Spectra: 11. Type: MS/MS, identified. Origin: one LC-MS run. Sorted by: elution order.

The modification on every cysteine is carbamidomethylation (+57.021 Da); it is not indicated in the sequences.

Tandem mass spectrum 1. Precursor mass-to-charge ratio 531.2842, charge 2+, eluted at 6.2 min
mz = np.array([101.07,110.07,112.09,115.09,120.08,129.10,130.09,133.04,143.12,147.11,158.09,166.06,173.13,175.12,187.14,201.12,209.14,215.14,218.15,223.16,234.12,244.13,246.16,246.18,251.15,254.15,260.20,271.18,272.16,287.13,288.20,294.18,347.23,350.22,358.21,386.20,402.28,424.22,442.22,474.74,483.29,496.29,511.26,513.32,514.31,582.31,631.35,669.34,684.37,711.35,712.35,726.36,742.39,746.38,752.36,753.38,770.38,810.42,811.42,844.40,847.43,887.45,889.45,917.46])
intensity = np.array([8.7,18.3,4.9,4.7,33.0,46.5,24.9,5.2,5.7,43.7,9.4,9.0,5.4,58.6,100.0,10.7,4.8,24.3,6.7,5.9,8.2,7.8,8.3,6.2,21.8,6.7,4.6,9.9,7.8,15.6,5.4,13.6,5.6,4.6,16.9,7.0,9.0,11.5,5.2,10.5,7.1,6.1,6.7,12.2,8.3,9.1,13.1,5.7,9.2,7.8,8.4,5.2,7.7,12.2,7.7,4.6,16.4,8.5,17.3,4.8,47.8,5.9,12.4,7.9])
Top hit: TLTDNDVKR
Certainty: near certain, 99%
Close rivals: none
Identified fragments:
immonium R-NH3	112.09
y1-NH3	158.09
y1	175.12
a2	187.14
b2	215.14
y3	402.28
y7²⁺	424.22
y5	631.35
y6	746.38
y7	847.43
b8	887.45

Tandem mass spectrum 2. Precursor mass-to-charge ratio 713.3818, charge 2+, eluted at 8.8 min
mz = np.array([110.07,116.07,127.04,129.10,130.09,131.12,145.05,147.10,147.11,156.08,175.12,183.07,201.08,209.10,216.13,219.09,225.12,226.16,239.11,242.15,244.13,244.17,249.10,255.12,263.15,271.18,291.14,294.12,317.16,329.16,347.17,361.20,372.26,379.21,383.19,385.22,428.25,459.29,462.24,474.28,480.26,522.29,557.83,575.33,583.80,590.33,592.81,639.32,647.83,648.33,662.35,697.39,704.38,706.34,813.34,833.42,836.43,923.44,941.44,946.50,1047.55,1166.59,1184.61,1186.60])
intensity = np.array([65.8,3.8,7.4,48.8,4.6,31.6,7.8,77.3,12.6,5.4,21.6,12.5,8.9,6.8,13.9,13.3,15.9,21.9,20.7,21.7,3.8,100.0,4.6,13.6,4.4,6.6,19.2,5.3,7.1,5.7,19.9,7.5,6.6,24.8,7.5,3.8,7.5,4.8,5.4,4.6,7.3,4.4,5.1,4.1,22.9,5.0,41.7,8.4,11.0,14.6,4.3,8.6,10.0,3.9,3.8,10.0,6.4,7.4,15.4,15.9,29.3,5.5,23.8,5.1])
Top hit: IQHTLNEMSKPK
Certainty: near certain, 99%
Close rivals: none
Identified fragments:
immonium H	110.07
y1-H2O	129.10
y1-NH3	130.09
y1	147.11
internal-SK	216.13
b2-NH3	225.12
y2-H2O	226.16
internal-HT	239.11
b2	242.15
y2	244.17
b3-H2O	361.20
y3	372.26
b3	379.21
y4	459.29
b4-H2O	462.24
b4	480.26
b5-H2O	575.33
y10-H2O²⁺	583.80
y5	590.33
y10²⁺	592.81
y11-H2O²⁺	647.83
y11-NH3²⁺	648.33
p-H2O²⁺	704.38
y7	833.42
b7	836.43
y8	946.50
y9	1047.55
y10-H2O	1166.59
y10	1184.61

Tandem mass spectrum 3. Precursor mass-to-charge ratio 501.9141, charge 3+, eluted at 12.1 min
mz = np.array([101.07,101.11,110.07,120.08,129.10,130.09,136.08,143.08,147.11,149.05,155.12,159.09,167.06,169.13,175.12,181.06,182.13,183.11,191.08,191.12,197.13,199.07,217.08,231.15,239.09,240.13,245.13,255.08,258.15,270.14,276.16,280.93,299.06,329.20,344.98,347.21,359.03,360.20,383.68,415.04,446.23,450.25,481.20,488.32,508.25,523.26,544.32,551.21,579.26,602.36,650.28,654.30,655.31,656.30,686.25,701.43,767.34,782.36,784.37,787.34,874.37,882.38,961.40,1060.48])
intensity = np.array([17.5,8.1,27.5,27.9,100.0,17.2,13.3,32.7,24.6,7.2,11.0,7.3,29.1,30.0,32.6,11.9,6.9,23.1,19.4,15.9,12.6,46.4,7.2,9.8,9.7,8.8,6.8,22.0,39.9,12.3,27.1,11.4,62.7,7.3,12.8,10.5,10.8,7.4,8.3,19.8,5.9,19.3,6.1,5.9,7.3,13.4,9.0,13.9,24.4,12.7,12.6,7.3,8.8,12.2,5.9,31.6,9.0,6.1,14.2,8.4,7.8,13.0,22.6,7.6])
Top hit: KAFPVSSHVCDEK
Certainty: near certain, 99%
Close rivals: none
Identified fragments:
a1	101.11
immonium H	110.07
immonium F	120.08
y1-H2O	129.10
y1-NH3	130.09
y1	147.11
b2-H2O	182.13
b2-NH3	183.11
y2-H2O	258.15
y2	276.16
b3-H2O	329.20
b3	347.21
y8²⁺	481.20
internal-PVSSH	508.25
y4	551.21
y10²⁺	579.26
y5	650.28
y6	787.34
y7	874.37
y8	961.40
y9	1060.48
Likely interfering peptide: SMQMYANR (2+), giving y1 175.12, y3 360.20, y4 523.26, y5 654.30, y6 782.36

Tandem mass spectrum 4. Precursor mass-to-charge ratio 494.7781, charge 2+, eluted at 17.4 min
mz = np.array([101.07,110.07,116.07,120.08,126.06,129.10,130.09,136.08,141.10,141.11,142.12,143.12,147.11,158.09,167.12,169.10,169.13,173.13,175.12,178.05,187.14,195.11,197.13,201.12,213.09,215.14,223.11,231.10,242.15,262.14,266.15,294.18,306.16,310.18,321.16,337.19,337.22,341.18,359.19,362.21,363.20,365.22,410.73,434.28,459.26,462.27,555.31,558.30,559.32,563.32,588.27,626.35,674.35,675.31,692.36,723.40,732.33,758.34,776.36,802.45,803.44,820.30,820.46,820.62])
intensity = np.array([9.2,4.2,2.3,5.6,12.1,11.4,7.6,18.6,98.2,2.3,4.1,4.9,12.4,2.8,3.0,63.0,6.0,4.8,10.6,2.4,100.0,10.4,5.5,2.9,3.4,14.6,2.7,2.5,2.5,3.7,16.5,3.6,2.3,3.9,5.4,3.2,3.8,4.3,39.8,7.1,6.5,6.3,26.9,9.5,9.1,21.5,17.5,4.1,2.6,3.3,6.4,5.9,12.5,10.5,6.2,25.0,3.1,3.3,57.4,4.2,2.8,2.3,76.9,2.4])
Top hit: APPPAPVPDK
Certainty: near certain, 99%
Close rivals: none
Identified fragments:
y1-H2O	129.10
y1-NH3	130.09
a2	141.10
y1	147.11
internal-PP-CO	167.12
b2	169.10
internal-PV-CO	169.13
internal-PP	195.11
internal-PV	197.13
internal-PD	213.09
y2	262.14
b3	266.15
internal-PVP	294.18
y3-H2O	341.18
y3	359.19
y7²⁺	362.21
b4	363.20
internal-PAPV	365.22
y8²⁺	410.73
y9²⁺	459.26
internal-PPAPV	462.27
y5	555.31
internal-PPPAPV	559.32
y6	626.35
y7	723.40
y8-H2O	802.45
y8	820.46

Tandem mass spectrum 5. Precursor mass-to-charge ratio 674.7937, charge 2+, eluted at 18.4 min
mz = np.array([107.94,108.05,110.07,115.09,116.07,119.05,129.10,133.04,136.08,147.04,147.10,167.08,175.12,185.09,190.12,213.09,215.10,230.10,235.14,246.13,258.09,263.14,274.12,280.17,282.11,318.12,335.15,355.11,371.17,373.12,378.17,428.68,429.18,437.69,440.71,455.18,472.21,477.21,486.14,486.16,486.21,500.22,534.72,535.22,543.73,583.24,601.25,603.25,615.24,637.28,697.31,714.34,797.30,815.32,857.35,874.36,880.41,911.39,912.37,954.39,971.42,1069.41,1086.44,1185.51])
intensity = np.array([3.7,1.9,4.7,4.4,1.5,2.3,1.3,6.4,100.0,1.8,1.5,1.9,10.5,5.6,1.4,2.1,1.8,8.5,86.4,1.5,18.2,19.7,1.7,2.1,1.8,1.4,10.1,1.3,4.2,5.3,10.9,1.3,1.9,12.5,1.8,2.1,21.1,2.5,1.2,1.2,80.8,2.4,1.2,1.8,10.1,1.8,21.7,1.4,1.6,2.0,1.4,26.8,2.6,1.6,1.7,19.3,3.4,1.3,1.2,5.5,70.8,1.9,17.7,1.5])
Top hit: YVDPCLEHCR
Certainty: near certain, 99%
Close rivals: none
Identified fragments:
immonium H	110.07
immonium C(cam)	133.04
immonium Y	136.08
y1	175.12
internal-DP-CO	185.09
internal-DP	213.09
internal-VD	215.10
internal-PC-CO	230.10
a2	235.14
internal-CL-CO	246.13
internal-PC	258.09
b2	263.14
internal-CL	274.12
y2-NH3	318.12
y2	335.15
internal-PCL	371.17
internal-DPC	373.12
b3	378.17
y6-H2O²⁺	428.68
y6-NH3²⁺	429.18
y6²⁺	437.69
y3-NH3	455.18
y3	472.21
y7-H2O²⁺	477.21
y7²⁺	486.21
internal-PCLE	500.22
y8-H2O²⁺	534.72
y8-NH3²⁺	535.22
y8²⁺	543.73
y4-H2O	583.24
y4	601.25
internal-PCLEH	637.28
y5-NH3	697.31
y5	714.34
internal-PCLEHC	797.30
y6-NH3	857.35
y6	874.36
y7-NH3	954.39
y7	971.42
y8-NH3	1069.41
y8	1086.44
y9	1185.51

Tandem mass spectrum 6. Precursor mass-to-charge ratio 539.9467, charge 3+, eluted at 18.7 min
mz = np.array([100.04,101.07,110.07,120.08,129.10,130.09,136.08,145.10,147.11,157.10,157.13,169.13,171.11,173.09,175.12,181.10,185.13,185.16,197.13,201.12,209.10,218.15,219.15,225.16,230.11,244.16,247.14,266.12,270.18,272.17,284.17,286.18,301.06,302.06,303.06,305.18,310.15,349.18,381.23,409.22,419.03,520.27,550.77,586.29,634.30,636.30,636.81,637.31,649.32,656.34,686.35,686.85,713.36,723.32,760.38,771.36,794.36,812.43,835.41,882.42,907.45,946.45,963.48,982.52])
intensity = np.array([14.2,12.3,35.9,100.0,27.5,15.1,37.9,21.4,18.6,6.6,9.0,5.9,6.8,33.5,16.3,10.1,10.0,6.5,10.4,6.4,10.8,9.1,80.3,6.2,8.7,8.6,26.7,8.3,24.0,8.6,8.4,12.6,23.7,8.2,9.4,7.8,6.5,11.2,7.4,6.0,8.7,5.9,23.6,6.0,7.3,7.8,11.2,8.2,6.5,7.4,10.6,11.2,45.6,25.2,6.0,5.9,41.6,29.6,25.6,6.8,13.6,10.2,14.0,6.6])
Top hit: VFVTAHQSVENTSAK
Certainty: near certain, 99%
Close rivals: none
Identified fragments:
immonium Q	101.07
immonium H	110.07
immonium F	120.08
y1-H2O	129.10
y1-NH3	130.09
y1	147.11
y2-NH3	201.12
y2	218.15
a2	219.15
b2	247.14
y3	305.18
internal-TAH	310.15
internal-VTAH	409.22
y5	520.27
y10²⁺	550.77
y11²⁺	586.29
y12²⁺	636.81
y6	649.32
y13²⁺	686.35
y13²⁺ iso1	686.85
y8	835.41
y9-NH3	946.45
y9	963.48

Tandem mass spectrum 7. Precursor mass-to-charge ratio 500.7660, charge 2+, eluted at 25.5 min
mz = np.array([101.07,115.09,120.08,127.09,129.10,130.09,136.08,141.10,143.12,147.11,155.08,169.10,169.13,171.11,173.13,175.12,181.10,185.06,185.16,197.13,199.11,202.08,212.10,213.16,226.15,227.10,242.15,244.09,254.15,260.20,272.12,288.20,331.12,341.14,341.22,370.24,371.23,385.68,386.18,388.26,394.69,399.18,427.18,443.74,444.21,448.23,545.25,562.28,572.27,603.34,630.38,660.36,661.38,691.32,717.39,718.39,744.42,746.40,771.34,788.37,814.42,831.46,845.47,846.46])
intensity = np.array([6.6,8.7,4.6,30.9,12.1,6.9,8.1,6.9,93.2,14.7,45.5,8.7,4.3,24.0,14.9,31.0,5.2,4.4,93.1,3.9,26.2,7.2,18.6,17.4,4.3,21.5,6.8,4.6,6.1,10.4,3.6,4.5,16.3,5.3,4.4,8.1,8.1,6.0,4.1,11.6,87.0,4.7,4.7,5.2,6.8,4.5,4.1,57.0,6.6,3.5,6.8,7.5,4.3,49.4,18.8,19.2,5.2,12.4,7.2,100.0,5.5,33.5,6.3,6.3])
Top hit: VLPENCLR
Certainty: near certain, 99%
Close rivals: none
Identified fragments:
y1	175.12
a2	185.16
internal-PE-CO	199.11
b2	213.16
internal-PE	227.10
internal-EN	244.09
y2	288.20
internal-PEN	341.14
y6-H2O²⁺	385.68
y6-NH3²⁺	386.18
y6²⁺	394.69
y3	448.23
y4-NH3	545.25
y4	562.28
y5	691.32
y6-NH3	771.34
y6	788.37

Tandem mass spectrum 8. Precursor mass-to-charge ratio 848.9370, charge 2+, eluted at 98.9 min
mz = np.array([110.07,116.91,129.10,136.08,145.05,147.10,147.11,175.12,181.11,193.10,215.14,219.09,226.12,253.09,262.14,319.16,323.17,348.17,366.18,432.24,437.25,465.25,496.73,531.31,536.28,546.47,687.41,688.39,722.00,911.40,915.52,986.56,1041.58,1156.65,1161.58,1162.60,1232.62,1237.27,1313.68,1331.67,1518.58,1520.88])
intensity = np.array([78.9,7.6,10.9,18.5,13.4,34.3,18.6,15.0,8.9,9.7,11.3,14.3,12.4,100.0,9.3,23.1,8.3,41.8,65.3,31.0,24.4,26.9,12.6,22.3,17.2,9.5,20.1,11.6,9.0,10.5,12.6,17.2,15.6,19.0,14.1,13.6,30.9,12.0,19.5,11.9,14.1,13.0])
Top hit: HDLVAGCASVGVVLGDK
Certainty: near certain, 99%
Close rivals: none
Identified fragments:
immonium H	110.07
y1-H2O	129.10
y1	147.11
b2	253.09
y2	262.14
y3	319.16
b3-H2O	348.17
b3	366.18
y4	432.24
y9²⁺	437.25
b4	465.25
b10-H2O²⁺	496.73
y5	531.31
b5	536.28
y7	687.41
b9	911.40
y12	1161.58
y13	1232.62
y14-H2O	1313.68

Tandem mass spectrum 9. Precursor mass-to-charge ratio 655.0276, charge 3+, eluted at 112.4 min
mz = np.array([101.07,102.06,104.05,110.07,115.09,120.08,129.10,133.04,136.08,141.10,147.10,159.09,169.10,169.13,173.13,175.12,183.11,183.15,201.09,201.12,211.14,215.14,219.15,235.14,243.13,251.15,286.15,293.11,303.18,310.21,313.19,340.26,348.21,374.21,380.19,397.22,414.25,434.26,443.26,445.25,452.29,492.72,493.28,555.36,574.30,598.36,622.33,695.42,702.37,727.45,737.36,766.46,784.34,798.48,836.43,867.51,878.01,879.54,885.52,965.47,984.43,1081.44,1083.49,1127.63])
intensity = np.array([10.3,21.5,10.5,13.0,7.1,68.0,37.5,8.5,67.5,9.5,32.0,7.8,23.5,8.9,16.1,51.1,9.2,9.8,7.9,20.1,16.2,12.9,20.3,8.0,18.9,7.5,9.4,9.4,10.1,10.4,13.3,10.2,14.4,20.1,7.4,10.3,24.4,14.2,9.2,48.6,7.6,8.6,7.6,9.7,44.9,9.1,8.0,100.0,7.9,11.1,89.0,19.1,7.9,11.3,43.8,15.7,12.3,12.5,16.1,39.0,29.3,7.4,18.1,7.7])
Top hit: FAKPLVAASLEVYEAAQR
Certainty: near certain, 99%
Close rivals: none
Identified fragments:
immonium Q	101.07
immonium E	102.06
immonium F	120.08
immonium Y	136.08
internal-SL-CO	173.13
y1	175.12
internal-SL-H2O	183.11
internal-PL-CO	183.15
internal-EA	201.09
internal-SL	201.12
internal-PL	211.14
internal-LE-CO	215.14
internal-LE	243.13
y2-NH3	286.15
internal-YE	293.11
y2	303.18
internal-PLV	310.21
y3	374.21
b9-H2O²⁺	434.26
b9²⁺	443.26
y4	445.25
internal-PLVAA	452.29
y5	574.30
b7	727.45
y6	737.36
b8	798.48
y7	836.43
b9-H2O	867.51
b9	885.52
y8	965.47

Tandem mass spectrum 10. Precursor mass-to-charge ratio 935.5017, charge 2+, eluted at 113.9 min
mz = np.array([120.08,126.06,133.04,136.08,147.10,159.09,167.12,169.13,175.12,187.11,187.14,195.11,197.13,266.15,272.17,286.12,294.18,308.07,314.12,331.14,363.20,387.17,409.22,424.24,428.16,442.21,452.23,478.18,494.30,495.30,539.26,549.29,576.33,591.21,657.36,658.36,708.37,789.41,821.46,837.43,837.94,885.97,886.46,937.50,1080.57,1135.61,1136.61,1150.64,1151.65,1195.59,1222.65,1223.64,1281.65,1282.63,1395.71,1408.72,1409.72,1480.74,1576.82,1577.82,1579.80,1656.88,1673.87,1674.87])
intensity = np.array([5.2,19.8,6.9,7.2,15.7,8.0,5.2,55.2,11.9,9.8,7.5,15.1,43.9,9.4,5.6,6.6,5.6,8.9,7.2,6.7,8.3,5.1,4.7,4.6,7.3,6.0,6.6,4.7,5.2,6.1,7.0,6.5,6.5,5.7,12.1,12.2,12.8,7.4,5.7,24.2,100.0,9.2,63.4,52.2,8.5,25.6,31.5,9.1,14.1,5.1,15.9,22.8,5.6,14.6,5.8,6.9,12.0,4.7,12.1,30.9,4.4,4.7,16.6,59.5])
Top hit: VPPPAWSPVFASASVTTR
Certainty: very likely, 90%
Close rivals: none
Identified fragments:
immonium F	120.08
immonium W	159.09
a2	169.13
y1	175.12
b2	197.13
internal-PPA	266.15
b3	294.18
internal-PPPA	363.20
internal-PAWS	442.21
internal-PPAW	452.23
internal-PPAWS	539.26
internal-PPPAW	549.29
y16²⁺	837.43
y17²⁺	885.97
y11	1135.61
y11 iso1	1136.61
y12	1222.65
y12 iso1	1223.64
y13	1408.72
y15	1576.82
y16	1673.87

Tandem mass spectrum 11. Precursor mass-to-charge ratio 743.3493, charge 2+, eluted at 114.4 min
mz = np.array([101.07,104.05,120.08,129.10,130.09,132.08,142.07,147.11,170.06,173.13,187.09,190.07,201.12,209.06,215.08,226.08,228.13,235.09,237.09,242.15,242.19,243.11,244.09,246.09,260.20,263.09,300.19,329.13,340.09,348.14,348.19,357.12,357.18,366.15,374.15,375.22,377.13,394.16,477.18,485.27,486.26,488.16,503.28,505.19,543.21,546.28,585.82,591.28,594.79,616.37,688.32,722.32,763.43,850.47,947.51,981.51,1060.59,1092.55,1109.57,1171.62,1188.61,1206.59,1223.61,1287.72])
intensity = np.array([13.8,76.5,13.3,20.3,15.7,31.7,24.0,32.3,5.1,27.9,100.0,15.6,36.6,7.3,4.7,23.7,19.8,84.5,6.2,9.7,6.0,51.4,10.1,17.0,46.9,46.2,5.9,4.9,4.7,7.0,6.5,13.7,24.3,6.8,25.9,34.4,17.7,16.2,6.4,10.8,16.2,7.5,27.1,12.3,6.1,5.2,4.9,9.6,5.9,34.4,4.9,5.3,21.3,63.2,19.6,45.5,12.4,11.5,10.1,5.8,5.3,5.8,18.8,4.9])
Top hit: MMNQMSFLQDLK
Certainty: near certain, 99%
Close rivals: none
Identified fragments:
immonium Q	101.07
immonium M	104.05
immonium F	120.08
y1-H2O	129.10
y1-NH3	130.09
y1	147.11
a2	235.09
internal-LQ	242.15
y2-H2O	242.19
internal-NQ	243.11
internal-QD	244.09
internal-MN	246.09
y2	260.20
b2	263.09
internal-MSF-H2O	348.14
internal-SFL	348.19
internal-LQD	357.18
internal-MSF	366.15
internal-MNQ	374.15
y3	375.22
b3	377.13
y4-H2O	485.27
y4-NH3	486.26
b4-NH3	488.16
y4	503.28
b4	505.19
y9-H2O²⁺	546.28
y5	616.37
y6	763.43
y7	850.47
y8	981.51
y9-NH3	1092.55
y9	1109.57
y10-NH3	1206.59
y10	1223.61

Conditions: Sample organism: Chlamydomonas reinhardtii. Sample details: strain: 21gr (CC-1690, mt+); genotype: wild type; material: cilia. The digest was prepared with trypsin. Precursors were fragmented using HCD; instrument: Q Exactive HF.